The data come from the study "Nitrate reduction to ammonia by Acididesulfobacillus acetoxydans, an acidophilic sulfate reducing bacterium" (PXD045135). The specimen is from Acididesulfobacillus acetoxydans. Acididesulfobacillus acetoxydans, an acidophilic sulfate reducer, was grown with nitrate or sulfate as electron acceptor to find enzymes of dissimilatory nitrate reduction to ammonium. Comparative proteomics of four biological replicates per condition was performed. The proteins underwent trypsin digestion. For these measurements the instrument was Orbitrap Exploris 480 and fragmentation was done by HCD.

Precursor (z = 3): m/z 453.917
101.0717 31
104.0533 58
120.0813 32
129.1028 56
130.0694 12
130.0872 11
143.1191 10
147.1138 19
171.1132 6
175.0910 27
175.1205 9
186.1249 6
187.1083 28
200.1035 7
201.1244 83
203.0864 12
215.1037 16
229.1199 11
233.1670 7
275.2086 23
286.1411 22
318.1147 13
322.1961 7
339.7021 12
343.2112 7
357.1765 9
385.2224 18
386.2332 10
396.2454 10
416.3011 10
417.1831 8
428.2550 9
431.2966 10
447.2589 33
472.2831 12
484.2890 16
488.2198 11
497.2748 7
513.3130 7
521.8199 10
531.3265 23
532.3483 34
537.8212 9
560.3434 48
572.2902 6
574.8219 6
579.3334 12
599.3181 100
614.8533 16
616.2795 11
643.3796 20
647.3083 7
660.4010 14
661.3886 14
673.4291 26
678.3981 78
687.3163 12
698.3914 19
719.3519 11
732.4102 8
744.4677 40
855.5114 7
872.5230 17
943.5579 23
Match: MADVAQALIGDKK
Certainty: 99%
Runners-up: none found
Monoisotopic mass: 1358.7228 Da | Share of listed intensity explained: 47% | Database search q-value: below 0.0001 | From protein: Polysaccharide biosynthesis protein (DEACI_0991, A0A8S0W239) | Location: 291-303 | Observed mass: 1358.729 Da | Stretches of unproven order: G10-D11
Ions assigned: 104.0533 immonium M, 129.1028 y(1)-H2O, 560.3434 y(5), 744.4677 y(7), 447.2589 y(4), 101.0717 immonium Q, 187.1083 y(3)-NH3++, 175.0910 a(2), 673.4291 y(6), 275.2086 y(2), 943.5579 y(9), 286.1411 internal ADV, 147.1138 y(1), 872.5230 y(8), 614.8533 y(12)++, 318.1147 b(3), 472.2831 y(9)++, 203.0864 b(2), 579.3334 y(11)++, 687.3163 b(7), 130.0872 y(1)-NH3, 488.2198 b(5), 616.2795 b(6), 521.8199 y(10)++, 428.2550 y(8)-NH3++, 357.1765 internal ADVA, 417.1831 b(4)
Probably mixed in: RIDVDVQTGKVK (3+, m/z 453.27): 385.2224 b(3), 484.2890 b(4), 532.3483 y(5), 599.3181 b(5), 698.3914 b(6)